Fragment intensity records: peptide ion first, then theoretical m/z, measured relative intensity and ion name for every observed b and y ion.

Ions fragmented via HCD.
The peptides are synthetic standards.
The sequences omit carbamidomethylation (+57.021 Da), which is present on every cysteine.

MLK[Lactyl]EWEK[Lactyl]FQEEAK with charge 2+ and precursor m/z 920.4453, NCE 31
147.113 55 y1
218.150 57 y2
245.132 23 b2
347.193 17 y3
376.185 4 y6++
445.248 100 b3
476.235 55 y4
476.243 55 y7++
540.764 1 y8++
545.268 24 b7++
574.291 35 b4
604.294 43 y5
751.362 64 y6
760.370 3 b5
798.383 17 y11++
889.412 3 b6
951.478 55 y7
1080.521 53 y8
1089.529 13 b7
1236.597 10 b8
1266.600 77 y9
1395.643 56 y10
1493.698 1 b10
1595.759 22 y11

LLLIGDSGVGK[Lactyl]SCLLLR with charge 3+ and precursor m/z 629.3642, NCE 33
175.119 74 y1
227.175 100 b2
288.203 34 y2
340.259 41 b3
401.287 34 y3
453.344 4 b4
509.789 8 y8++
514.371 31 y4
625.392 3 b6
769.445 10 b8
799.945 36 b15++
868.514 8 b9
925.535 4 b10
1018.571 28 y8
1174.661 10 y10

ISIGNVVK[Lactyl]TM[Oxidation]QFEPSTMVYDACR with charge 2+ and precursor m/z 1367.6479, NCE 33
175.119 100 y1
201.123 25 b2
314.207 19 b3
371.229 19 b4
485.272 34 b5
584.340 85 b6
683.409 39 b7
883.525 25 b8

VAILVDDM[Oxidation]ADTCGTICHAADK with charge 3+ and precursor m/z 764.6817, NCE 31
147.113 55 y1
171.113 99 b2
262.140 27 y2
284.197 100 b3
333.177 23 y3
397.281 26 b4
404.214 25 y4
486.732 1 y9++
496.349 1 b5
541.273 22 y5
611.376 1 b6
674.785 4 y12++
701.304 9 y6
726.403 1 b7
814.388 4 y7
841.334 4 y15++
898.848 6 y16++
915.435 2 y8
944.476 1 b9
972.457 5 y9
1004.924 1 y18++
1059.503 1 b10
1073.466 1 b20++
1096.985 1 y20++
1348.562 7 y12
1478.650 1 b14
1796.688 1 y16

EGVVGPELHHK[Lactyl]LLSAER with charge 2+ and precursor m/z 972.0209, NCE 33
175.119 75 y1
187.071 21 b2
286.140 38 b3
462.231 18 y4
581.820 16 y9++
688.399 18 y6
751.410 36 y12++
779.920 100 y13++
829.455 43 y14++
888.515 39 y7
918.468 15 b9
1025.574 64 y8
1162.633 64 y9
1275.717 25 y10
1501.812 15 y12
1558.834 62 y13

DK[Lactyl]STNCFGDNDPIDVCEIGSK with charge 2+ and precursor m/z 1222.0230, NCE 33
147.113 21 y1
234.145 19 y2
291.166 100 y3
316.150 90 b2
403.182 31 b3
404.250 66 y4
533.293 23 y5

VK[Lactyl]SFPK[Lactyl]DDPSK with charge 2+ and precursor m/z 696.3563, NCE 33
147.113 7 y1
234.145 5 y2
300.192 56 b2
331.198 38 y3
387.224 21 b3
429.714 5 y7++
446.225 12 y4
503.248 1 y8++
534.292 2 b4
561.251 12 y5
631.345 3 b5
646.822 1 y10++
761.368 7 y6
858.420 100 y7
1005.489 28 y8
1092.521 92 y9
1292.637 5 y10

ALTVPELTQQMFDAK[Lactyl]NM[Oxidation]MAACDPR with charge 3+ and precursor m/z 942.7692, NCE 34
175.119 10 y1
185.128 10 b2
272.172 100 y2
286.176 17 b3
385.245 2 b4
387.199 1 y3
611.340 1 b6
676.791 1 y11++
1003.982 1 b17++
1081.589 1 b10
1173.005 1 y19++
1359.698 2 b12